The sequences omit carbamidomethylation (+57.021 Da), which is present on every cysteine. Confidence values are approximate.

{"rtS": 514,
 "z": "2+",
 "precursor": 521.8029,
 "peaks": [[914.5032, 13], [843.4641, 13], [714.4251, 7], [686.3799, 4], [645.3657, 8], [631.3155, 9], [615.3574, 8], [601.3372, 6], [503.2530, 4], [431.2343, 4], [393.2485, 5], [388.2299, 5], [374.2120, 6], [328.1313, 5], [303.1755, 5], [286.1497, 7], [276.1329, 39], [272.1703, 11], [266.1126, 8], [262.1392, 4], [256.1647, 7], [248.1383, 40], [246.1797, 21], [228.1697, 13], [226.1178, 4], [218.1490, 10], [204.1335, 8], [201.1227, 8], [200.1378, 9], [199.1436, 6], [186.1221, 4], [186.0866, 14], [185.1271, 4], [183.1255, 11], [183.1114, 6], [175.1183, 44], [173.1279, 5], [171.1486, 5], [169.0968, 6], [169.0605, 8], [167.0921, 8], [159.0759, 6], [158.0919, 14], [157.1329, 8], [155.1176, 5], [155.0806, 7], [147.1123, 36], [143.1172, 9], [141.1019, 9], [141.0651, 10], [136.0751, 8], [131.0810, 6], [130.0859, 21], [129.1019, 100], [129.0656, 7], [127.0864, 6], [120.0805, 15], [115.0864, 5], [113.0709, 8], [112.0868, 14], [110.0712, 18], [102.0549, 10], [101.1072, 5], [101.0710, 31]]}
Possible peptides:
#1 KAEVALQQR - confident
Formula: C44H79N15O14
Calculated mass: 1041.5931 Da
Bond coverage: 7 of 8
Neutral mass: 1041.591 Da
Residues whose order the peaks leave open: A5-L6
Peak assignments: y1 = 175.1183, y2 = 303.1755, y3 = 431.2343, y5 = 615.3574, y6 = 714.4251, y7 = 843.4641, y8 = 914.5032, b2 = 200.1378, y1-NH3 = 158.0919, y2-NH3 = 286.1497, b2-NH3 = 183.1114, a1 = 101.1072, immonium Q = 101.0710, immonium E = 102.0549, immonium R-NH3 = 112.0868

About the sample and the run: The protease here was trypsin. Peptides were fragmented with HCD and the spectra were recorded on Q Exactive HF.